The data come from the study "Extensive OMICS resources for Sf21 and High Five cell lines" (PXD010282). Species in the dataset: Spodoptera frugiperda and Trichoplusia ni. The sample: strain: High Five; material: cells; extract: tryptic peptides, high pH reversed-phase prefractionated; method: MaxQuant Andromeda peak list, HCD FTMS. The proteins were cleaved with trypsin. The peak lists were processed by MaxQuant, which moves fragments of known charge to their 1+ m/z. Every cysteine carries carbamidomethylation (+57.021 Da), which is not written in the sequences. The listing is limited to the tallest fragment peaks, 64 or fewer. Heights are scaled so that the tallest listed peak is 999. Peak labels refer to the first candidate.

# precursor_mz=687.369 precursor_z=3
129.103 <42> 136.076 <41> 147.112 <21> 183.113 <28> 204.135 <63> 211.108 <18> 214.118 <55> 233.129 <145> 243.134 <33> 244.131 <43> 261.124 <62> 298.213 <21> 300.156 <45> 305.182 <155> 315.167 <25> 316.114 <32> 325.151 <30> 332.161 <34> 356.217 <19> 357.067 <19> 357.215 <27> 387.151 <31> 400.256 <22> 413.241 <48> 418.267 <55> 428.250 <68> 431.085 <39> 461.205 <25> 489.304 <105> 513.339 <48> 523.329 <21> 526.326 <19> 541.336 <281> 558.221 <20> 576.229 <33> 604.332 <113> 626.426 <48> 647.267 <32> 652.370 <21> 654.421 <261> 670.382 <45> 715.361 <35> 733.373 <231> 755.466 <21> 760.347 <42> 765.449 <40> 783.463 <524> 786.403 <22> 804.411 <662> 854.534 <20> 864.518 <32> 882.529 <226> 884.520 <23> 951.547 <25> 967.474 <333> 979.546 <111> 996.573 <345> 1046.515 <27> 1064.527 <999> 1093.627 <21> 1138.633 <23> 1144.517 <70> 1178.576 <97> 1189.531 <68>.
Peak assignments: 147.112 = y1+; 204.135 = y2+; 305.182 = y3+; 418.267 = y4+; 489.304 = y5+; 604.332 = y6+; 733.373 = y7+; 804.411 = y8+; 967.474 = y9+; 1064.527 = y10+; 1178.576 = y11+; 244.131 = b2+; 315.167 = b3+; 428.250 = b4+; 541.336 = b5+; 654.421 = b6+; 783.463 = b7+; 882.529 = b8+; 996.573 = b9+; 1093.627 = b10+; 786.403 = b14++; 129.103 = y1-H2O+; 400.256 = y4-H2O+; 715.361 = y7-H2O+; 1046.515 = y10-H2O+; 523.329 = b5-H2O+; 765.449 = b7-H2O+; 864.518 = b8-H2O+; 979.546 = b9-NH3+; 513.339 = a5+; 626.426 = a6+; 755.466 = a7+; 854.534 = a8+; 214.118 = int. VN; 233.129 = int. PY-CO; 243.134 = int. IE; 261.124 = int. PY; 298.213 = int. ALL; 300.156 = int. DAL; 316.114 = int. AED; 332.161 = int. PYA; 356.217 = int. LIE; 387.151 = int. AEDA; 413.241 = int. DALL; 461.205 = int. PYAE; 576.229 = int. PYAED; 647.267 = int. PYAEDA; 136.076 = Y immonium
Proposed sequence: KDALLIEVNPYAEDAITGK
Estimated confidence: tentative
Alternatives: KDALLIEVNPYAEDALTGK (tentative)
The sequence fits with Ile and with Leu.